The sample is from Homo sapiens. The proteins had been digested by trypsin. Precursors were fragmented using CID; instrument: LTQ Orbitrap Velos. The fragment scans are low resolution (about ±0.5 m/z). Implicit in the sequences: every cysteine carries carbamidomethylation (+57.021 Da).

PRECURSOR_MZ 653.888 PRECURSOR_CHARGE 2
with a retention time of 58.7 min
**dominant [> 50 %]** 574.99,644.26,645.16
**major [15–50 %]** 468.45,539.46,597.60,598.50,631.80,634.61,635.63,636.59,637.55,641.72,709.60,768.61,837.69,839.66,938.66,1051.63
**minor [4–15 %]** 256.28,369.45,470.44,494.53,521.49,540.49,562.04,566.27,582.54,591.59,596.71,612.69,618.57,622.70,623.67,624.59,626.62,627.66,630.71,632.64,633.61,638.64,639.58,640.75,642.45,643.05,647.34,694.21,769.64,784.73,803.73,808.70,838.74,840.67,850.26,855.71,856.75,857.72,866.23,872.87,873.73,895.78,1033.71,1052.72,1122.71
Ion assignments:
  470.44 y4
  598.50 y5
  768.61 y7
  839.66 y8
  574.99 y11²⁺
  618.57 y12²⁺
  468.45 b5
  539.46 b6
  709.60 b8
  837.69 b9
  1122.71 b12
  521.49 b6-H2O
  634.61 b7-H2O
  1033.71 b11-H2O
  624.59 a7
  256.28 b3 or y2
  369.45 y3 or b4
  938.66 y9 or b10
  1051.63 b11 or y10
  645.16 p-H2O²⁺
  540.49 b6 13C
  769.64 y7 13C
  838.74 b9 13C
  840.67 y8 13C
Call: ASPLVAIGQTLAR[Label:13C(6)15N(4)]
Est. probability: 99%
Alternative assignments: -
Modified residues: a heavy SILAC label on R13 | Calculated mass: 1305.7644 Da | Share of listed intensity explained: 54% | Cleavages seen: 7 of 12 | Protein match: Ribosome biogenesis protein SLX9 homolog (SLX9, Q9NSI2)